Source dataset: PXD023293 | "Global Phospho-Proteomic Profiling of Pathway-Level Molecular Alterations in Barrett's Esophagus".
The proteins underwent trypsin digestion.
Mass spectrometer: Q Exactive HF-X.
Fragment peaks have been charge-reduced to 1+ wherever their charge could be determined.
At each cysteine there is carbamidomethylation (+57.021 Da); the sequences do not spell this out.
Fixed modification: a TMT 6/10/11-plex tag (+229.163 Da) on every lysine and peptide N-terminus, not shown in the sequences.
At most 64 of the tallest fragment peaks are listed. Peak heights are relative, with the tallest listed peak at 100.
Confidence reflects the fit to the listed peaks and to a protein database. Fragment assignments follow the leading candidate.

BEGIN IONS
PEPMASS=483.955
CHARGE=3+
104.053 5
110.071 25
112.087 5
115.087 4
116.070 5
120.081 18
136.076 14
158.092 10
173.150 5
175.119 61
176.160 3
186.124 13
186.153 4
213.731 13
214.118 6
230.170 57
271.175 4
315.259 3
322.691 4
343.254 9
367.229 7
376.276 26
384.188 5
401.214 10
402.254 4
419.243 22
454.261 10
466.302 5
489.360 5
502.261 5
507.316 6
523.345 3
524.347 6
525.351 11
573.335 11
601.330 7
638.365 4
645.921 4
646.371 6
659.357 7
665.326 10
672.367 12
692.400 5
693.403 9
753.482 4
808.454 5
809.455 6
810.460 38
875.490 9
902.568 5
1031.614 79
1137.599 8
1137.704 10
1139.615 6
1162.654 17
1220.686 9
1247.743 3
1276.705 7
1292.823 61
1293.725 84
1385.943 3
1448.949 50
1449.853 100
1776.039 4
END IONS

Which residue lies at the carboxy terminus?
Residue: arginine (R).

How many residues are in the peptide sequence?
8 amino acid residues.

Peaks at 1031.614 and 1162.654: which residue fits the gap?
The step is 131.040; methionine (M) has residue mass 131.040 and matches it.

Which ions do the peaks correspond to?
y1 +R = 175.119, y3 +MI = 419.243, b3++ +SEK = 402.254, b5 +LD = 1031.614, b6 +M = 1162.654, y1-NH3 = 158.092, y2-NH3 = 271.175, precursor = 1449.853, imm M = 104.053, imm R-NH3 = 112.087, intact tag = 230.170

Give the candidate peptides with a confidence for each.
SEKLDMIR
Estimated probability: 0.90

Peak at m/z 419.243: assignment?
The peak at m/z 419.243 is y3: the last 3 residues (MIR), charge 1+.

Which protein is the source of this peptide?
Calpain-5 (CAPN5, O15484), residues 274 to 281.